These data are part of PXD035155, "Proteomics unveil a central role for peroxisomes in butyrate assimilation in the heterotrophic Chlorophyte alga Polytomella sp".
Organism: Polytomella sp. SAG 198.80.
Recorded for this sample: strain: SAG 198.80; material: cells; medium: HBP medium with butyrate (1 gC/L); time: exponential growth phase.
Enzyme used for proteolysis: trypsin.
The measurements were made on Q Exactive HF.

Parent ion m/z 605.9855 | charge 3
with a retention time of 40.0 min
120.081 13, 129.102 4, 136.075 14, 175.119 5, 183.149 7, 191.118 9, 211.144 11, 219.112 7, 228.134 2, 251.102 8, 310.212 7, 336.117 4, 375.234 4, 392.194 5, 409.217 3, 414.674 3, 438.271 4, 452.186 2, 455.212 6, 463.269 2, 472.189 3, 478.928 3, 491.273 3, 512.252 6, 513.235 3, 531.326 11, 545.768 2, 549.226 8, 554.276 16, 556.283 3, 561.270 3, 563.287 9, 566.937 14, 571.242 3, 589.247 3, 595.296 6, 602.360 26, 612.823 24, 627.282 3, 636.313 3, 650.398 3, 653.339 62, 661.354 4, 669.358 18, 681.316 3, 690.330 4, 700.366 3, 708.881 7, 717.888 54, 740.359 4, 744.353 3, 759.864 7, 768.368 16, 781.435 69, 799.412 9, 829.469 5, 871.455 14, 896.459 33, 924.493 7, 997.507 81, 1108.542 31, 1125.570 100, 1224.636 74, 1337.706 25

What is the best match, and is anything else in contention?
1) FAYPLVQTDKPFFSR	very strong, 99%

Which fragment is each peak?
175.12 y1 +R; 409.22 y3 +FS; 556.28 y4 +F; 653.34 y5 +P; 781.44 y6 +K; 896.46 y7 +D; 997.51 y8 +T; 1125.57 y9 +Q; 563.29 y9²⁺; 1224.64 y10 +V; 612.82 y10²⁺; 1337.71 y11 +L; 669.36 y11²⁺; 717.89 y12²⁺ +P; 478.93 y12³⁺; 799.41 y13²⁺ +Y; 219.11 b2 +FA; 392.19 y3-NH3; 636.31 y5-NH3; 1108.54 y9-NH3; 554.28 y9-H2O²⁺; 708.88 y12-H2O²⁺; 191.12 a2; 183.15 int PL-CO; 211.14 int PL; 228.13 int VQ; 310.21 int PLV; 438.27 int PLVQ; 120.08 immonium F; 136.08 immonium Y